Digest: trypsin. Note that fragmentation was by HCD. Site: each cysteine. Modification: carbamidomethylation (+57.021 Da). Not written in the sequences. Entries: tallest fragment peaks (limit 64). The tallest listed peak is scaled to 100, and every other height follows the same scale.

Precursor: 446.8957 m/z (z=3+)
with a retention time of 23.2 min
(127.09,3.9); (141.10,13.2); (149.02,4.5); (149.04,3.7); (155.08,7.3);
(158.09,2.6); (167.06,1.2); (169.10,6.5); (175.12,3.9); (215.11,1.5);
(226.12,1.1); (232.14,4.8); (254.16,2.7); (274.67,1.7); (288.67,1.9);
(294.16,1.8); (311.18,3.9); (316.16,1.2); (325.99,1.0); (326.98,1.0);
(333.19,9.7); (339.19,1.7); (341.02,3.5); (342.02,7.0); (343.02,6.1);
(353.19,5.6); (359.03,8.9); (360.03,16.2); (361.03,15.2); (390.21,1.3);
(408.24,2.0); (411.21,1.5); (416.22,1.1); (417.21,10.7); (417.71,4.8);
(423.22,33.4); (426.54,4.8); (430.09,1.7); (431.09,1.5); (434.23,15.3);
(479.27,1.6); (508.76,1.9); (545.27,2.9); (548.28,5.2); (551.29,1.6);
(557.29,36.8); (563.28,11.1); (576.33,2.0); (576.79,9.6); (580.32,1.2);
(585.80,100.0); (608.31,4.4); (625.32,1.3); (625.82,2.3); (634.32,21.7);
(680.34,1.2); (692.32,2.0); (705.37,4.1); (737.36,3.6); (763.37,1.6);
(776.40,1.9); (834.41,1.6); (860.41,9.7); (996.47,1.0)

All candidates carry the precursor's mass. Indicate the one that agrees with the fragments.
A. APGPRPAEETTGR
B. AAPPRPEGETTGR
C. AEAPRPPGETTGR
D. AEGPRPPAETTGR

A, peptide APGPRPAEETTGR.

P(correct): 99%
Matched peaks: 585.80: y11++; 557.29: y10++; 423.22: y12+++; 634.32: y12++; 434.23: y4; 141.10: a2; 563.28: y5; 417.21: y4-NH3; 860.41: y8; 333.19: y3; 576.79: y11-H2O++; 155.08: internal PG; 169.10: b2; 548.28: y10-H2O++; 232.14: y2; 127.09: internal PG-CO; 175.12: y1; 311.18: internal GPR; 545.27: y5-H2O; 254.16: internal PR; 158.09: y1-NH3; 408.24: internal PGPR; 576.33: b6; 692.32: y6; 776.40: b8; 508.76: y9++; 288.67: b6++; 551.29: internal PRPAE; 479.27: b5; 215.11: y2-NH3; 625.32: y12-H2O++; 680.34: internal PRPAEE; 316.16: y3-NH3; 226.12: b3; 416.22: y4-H2O